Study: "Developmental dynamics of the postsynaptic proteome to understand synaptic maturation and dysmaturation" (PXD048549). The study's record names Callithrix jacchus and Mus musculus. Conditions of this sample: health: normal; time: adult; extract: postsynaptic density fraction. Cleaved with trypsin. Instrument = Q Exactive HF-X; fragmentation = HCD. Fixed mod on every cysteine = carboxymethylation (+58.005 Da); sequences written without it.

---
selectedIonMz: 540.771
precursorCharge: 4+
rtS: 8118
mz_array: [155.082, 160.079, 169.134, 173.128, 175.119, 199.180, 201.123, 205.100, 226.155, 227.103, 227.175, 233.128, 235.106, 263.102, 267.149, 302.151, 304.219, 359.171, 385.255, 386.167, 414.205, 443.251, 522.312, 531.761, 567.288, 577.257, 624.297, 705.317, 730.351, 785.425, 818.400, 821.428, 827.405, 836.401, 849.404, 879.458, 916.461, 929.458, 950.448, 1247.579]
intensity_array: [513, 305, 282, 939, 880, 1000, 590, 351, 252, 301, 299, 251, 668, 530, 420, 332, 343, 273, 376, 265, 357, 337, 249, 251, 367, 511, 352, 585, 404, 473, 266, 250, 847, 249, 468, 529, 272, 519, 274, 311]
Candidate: LLSPVEHHPADHPYYTQR
Reliability: 90%
Other contenders: nothing close
Chemical formula: C98H142N28O28; Calculated mass: 2159.0548 Da; Matched intensity: 28%; Bonds covered: 6 of 17; Taxon: Callithrix jacchus; Specificity: one end was not made by the enzyme; Order not shown by the fragments: S3-H8, P9-H12, Y15-Q17
Fragment matches:
175.119	y1 +R
567.288	y4 +YTQ
730.351	y5 +Y
827.405	y6 +P
414.205	y6++
1247.579	y10
624.297	y10++
227.175	b2 +LL
199.180	a2